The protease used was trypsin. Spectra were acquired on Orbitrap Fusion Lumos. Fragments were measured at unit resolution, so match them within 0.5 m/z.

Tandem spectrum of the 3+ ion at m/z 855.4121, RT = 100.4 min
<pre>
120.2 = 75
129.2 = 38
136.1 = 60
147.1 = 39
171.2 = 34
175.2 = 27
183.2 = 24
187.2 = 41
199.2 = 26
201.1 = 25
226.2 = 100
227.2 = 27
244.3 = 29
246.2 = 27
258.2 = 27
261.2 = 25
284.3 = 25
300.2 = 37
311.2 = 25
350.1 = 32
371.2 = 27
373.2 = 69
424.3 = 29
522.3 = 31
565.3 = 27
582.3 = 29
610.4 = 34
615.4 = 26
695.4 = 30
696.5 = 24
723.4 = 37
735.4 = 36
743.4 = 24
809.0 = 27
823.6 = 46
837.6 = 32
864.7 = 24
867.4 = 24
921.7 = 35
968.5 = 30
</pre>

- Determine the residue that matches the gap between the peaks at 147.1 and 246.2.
  A difference of 99.1 is observed; it matches valine (V), residue mass 99.1.

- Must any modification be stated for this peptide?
  No, none to report.

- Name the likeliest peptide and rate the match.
  LGEYFLPQFPTGDMTTEDYLVK
Confidence: near certain

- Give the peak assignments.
  Imm-F (120.2), y1-H2O (129.2), Imm-Y (136.1), y1 (147.1), b2 (171.2), y2 (246.2), b3 (300.2), y4 (522.3), a5 (582.3), b5 (610.4), b6 (723.4), y13(2+) (735.4), y14(2+) (809.0), y7 (867.4), y16(2+) (921.7), y8 (968.5)